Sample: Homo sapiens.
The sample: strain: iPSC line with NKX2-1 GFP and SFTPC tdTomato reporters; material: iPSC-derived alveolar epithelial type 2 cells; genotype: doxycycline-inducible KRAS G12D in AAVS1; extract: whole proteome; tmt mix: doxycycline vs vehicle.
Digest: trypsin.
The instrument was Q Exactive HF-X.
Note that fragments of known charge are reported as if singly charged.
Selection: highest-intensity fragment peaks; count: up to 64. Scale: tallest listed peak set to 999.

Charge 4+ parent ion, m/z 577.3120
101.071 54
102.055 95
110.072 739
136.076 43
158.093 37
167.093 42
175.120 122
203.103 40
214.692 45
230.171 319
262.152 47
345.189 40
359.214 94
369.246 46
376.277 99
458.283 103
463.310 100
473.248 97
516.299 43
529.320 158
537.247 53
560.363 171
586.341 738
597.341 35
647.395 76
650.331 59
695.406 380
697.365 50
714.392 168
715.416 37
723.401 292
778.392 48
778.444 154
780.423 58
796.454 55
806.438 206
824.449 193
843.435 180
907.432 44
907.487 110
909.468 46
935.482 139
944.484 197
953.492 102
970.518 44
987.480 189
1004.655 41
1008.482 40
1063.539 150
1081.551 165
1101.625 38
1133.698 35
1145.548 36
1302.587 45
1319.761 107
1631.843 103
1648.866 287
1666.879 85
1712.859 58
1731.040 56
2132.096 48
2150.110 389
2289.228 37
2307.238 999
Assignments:
376.277: y1 +K[+229.1629]
463.310: y2 +S
560.363: y3 +P
647.395: y4 +S
1004.655: y5 +K[+229.1629]
1133.698: y6 +E
1319.761: y8 +GE
987.480: b6
1302.587: b9 +GEE
597.341: b3-17
102.055: imm(E)
230.171: whole tag
Rank 1: [+229.1629]-RPMEEDGEEK[+229.1629]SPSK[+229.1629]
Posterior probability: 0.90
Next best: none in contention
Mass error: -0.2 ppm
Bond coverage: 7 of 13
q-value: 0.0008
Measured neutral mass: 2305.219 Da
Order not fixed by the main ion series: R1-D6, G7-E8